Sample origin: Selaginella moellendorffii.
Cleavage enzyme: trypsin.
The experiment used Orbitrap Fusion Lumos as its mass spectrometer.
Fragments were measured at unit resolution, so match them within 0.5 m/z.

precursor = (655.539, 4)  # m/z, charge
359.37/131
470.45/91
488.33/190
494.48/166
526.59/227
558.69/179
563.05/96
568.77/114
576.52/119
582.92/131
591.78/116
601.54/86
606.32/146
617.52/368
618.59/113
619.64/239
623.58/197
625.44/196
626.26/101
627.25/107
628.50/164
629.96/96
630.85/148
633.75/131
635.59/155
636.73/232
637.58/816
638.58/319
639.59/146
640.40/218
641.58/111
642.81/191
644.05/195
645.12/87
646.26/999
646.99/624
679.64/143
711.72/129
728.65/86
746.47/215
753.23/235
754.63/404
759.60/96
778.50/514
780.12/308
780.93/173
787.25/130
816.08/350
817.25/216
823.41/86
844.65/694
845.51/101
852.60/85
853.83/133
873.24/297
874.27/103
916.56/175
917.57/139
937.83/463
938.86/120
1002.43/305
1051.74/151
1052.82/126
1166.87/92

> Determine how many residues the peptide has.
Number of residues: 23.

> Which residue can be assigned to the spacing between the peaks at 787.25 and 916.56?
The two peaks differ by 129.31; this matches glutamate (E), residue mass 129.04.

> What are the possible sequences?
- RGEEEGEEAQGKEEEGEEEEALR (prob. 99%)

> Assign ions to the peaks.
359.37 is y3; 488.33 is y4; 494.48 is b9^2; 617.52 is y5; 618.59 is y5 isotope; 640.40 is b6-H2O; 641.58 is b6-H2O isotope; 746.47 is y6; 753.23 is y13^2; 754.63 is b20^3; 780.12 is b14^2; 787.25 is b7; 844.65 is b15^2; 852.60 is y15^2; 873.24 is b16^2; 916.56 is b8; 937.83 is b17^2; 1166.87 is b21^2

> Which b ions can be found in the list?
b7, b8, b9, b14, b15, b16, b17, b20 and b21.

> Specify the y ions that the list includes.
y3, y4, y5, y6, y13 and y15.

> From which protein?
TraB family protein (SELMODRAFT_427030, D8SYA6), residues 248 to 270; it is shared, with other genes numbering 1.

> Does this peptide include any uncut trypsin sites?
Total missed: 2 (after R1 and K12).